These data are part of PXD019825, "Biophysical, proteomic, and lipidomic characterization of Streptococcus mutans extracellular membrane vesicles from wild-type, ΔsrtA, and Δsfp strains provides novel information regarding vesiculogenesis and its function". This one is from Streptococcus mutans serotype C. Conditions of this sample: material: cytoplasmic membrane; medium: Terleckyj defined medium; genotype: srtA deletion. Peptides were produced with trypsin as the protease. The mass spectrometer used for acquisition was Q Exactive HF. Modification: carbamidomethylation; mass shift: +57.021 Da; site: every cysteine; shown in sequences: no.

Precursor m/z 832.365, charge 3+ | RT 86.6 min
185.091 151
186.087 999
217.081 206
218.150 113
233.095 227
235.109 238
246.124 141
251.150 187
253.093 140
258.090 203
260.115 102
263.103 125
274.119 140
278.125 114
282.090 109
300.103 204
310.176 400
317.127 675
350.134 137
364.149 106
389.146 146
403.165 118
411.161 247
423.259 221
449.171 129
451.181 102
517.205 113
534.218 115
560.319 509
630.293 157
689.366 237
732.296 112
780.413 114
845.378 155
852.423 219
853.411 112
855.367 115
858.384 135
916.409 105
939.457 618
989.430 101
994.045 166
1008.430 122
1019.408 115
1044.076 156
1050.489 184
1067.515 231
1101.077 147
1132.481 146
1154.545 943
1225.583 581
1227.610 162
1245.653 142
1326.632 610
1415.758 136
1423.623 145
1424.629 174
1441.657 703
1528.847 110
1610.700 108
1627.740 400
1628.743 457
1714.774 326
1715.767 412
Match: NAMTTDFSWDTASQSYEHLYK
Estimated probability: 0.99
Mods: none | Molecular formula: C110H155N27O38S | Monoisotopic mass: 2494.0747 Da | Backbone bonds with an ion: 15 of 20 | Order taken from the database: N1-A2, T4-F7, Y20-K21
Explained peaks: 186.09: b2, 217.08: internal-TD, 233.10: internal-MT, 235.11: internal-FS, 246.12: internal-SW-CO, 251.15: internal-HL, 263.10: internal-DF, 274.12: internal-SW, 300.10: b3-NH3, 310.18: y2, 317.13: b3, 350.13: internal-DFS, 364.15: internal-TDF, 389.15: internal-SWD, 423.26: y3, 449.17: internal-MTTD, 451.18: internal-TDFS, 517.21: internal-SYEH, 560.32: y4, 689.37: y5, 852.42: y6, 939.46: y7, 1050.49: y8-NH3, 1067.52: y8, 1154.55: y9, 1225.58: y10, 1326.63: y11, 1424.63: y12-NH3, 1441.66: y12, 1610.70: y13-NH3, 1627.74: y13, 1628.74: y13 iso1, 1714.77: y14, 1715.77: y14 iso1